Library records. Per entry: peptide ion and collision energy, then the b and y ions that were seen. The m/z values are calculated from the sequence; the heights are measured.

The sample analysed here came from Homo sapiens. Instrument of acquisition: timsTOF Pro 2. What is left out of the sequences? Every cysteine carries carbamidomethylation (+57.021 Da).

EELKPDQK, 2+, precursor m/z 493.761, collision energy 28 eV
BEGIN PEAKS
	259.092(65.1) = b2
	275.171(72.5) = y2
	372.177(21.1) = b3
	487.251(100.0) = y4
	597.324(33.9) = b5
	615.346(65.1) = y5
	712.351(36.7) = b6
	728.430(57.8) = y6
	840.410(22.0) = b7
	857.473(44.9) = y7
END PEAKS

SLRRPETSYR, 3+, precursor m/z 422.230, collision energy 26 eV
BEGIN PEAKS
	338.182(26.4) = y2
	357.224(18.6) = b3
	376.682(35.7) = y6^2
	420.738(29.6) = b7^2
	425.214(50.0) = y3
	454.733(32.2) = y7^2
	464.254(17.5) = b8^2
	513.326(19.3) = b4
	526.262(66.4) = y4
	532.783(33.6) = y8^2
	545.786(18.6) = b9^2
	655.305(29.3) = y5
	739.421(26.8) = b6
	752.357(100.0) = y6
END PEAKS

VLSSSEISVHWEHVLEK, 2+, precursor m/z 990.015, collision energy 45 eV
BEGIN PEAKS
	300.192(100.0) = b3
	389.239(50.0) = y3
	603.298(76.5) = b6
	625.367(98.5) = y5
	716.383(47.1) = b7
	754.409(55.9) = y6
	803.415(47.1) = b8
	940.489(89.7) = y7
	1039.542(67.6) = b10
	1077.548(67.6) = y8
	1176.616(38.2) = y9
	1263.648(30.9) = y10
	1354.664(14.7) = b12
END PEAKS

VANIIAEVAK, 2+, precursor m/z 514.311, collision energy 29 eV
BEGIN PEAKS
	218.150(28.0) = y2
	285.156(32.7) = b3
	317.218(28.7) = y3
	398.240(16.2) = b4
	446.261(23.7) = y4
	511.324(34.0) = b5
	517.298(44.2) = y5
	630.382(100.0) = y6
	711.404(17.8) = b7
	743.466(30.2) = y7
	857.509(72.0) = y8
	928.546(46.7) = y9
END PEAKS